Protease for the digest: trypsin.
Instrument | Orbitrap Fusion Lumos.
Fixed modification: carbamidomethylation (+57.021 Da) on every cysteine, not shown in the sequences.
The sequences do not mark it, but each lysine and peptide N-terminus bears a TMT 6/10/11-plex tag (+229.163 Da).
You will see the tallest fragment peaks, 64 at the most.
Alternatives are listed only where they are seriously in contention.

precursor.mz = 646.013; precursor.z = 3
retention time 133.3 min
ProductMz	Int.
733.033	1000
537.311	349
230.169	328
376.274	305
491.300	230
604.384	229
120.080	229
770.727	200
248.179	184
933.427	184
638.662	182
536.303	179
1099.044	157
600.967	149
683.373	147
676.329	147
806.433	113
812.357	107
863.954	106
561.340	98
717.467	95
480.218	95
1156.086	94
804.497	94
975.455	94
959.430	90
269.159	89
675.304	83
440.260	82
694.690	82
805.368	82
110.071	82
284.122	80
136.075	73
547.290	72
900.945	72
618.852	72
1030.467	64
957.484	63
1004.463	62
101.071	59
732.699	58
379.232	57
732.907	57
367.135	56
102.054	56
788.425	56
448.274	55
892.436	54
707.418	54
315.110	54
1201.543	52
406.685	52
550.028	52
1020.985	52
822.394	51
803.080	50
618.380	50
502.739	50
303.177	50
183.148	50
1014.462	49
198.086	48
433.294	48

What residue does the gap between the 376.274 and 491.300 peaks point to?
The gap equals 115.026 and corresponds to aspartate (D), which has a residue mass of 115.027.

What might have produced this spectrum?
WMEEQAQSLIDK (confident)

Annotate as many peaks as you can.
230.169 [cleaved tag], 376.274 [y1], 491.300 [y2], 604.384 [y3], 933.427 [b5], 676.329 [b3], 717.467 [y4], 804.497 [y5], 805.368 [b4], 547.290 [b2], 1004.463 [b6], 101.071 [immonium Q], 102.054 [immonium E], 1201.543 [b8-18]

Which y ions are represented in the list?
y1, y2, y3, y4 and y5.

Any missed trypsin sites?
No.